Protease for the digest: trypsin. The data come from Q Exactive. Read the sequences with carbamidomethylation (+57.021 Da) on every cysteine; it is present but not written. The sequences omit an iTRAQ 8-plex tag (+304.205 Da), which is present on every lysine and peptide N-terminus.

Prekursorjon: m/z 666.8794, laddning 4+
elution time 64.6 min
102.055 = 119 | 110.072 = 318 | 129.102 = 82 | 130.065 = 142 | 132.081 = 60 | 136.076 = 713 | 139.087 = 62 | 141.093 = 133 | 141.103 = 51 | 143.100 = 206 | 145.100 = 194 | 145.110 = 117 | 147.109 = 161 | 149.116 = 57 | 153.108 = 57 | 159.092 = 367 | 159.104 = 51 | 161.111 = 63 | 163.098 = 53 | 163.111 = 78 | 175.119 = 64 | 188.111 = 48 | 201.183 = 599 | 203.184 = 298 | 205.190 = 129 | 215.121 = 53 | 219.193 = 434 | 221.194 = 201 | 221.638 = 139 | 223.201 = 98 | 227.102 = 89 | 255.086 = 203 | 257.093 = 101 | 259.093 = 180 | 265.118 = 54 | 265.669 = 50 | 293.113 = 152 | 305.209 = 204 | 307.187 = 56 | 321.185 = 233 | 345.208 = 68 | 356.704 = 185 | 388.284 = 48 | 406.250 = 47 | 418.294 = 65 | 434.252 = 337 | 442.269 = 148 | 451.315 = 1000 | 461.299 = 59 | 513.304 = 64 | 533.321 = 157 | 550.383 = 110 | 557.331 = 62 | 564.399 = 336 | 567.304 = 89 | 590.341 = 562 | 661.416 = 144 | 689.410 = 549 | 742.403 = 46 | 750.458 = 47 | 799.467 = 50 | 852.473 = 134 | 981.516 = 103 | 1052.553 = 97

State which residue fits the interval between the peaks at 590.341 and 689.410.
The interval measures 99.069 and matches valine (V), residue mass 99.068.

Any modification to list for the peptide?
No, none to report.

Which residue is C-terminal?
Lysine (K)

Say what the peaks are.
451.315 → y1 +K
564.399 → y2 +L
434.252 → b1 +E
533.321 → b2 +V
590.341 → b3 +G
689.410 → b4 +V
852.473 → b5 +Y
981.516 → b6 +E
1052.553 → b7 +A
799.467 → b9^2 +LK
661.416 → a4
265.118 → int YE-CO
293.113 → int YE
102.055 → immonium E
136.076 → immonium Y
159.092 → immonium W
305.209 → cleaved tag

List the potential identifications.
EVGVYEALKDDSWLK, 99%

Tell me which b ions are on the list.
b1, b2, b3, b4, b5, b6, b7 and b9.

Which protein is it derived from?
Malate dehydrogenase, cytoplasmic (MDH1, P40925), residues 206 to 220.

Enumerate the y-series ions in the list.
y1 and y2.